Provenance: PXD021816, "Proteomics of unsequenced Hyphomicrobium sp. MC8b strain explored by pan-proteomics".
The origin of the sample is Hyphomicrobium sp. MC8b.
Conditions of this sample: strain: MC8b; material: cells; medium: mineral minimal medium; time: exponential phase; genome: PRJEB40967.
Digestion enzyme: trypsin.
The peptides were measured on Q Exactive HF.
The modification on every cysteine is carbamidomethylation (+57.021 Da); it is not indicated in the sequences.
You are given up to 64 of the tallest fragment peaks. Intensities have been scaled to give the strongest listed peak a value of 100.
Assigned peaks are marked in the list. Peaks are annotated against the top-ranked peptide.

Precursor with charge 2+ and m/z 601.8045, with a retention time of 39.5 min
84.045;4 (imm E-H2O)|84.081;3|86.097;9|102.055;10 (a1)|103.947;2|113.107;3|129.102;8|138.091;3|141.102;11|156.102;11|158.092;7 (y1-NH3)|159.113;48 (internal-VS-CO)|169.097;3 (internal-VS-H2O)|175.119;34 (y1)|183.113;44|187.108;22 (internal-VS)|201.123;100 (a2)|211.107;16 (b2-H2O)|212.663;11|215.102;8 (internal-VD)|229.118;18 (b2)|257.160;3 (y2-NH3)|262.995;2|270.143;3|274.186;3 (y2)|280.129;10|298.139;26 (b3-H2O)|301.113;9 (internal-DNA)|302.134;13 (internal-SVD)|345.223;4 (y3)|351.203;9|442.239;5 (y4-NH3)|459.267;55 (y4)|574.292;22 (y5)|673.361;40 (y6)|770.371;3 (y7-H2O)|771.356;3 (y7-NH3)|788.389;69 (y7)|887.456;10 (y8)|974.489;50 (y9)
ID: EVSVDVDNAVR
Match probability: 99%
Chemical formula: C49H83N15O20 | Monoisotopic mass: 1201.5939 Da | Intensity explained: 82% | Backbone bonds with an ion: 9 of 10 | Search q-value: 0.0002 | Neutral mass: 1201.594 Da | Order not shown by the fragments: E1-V2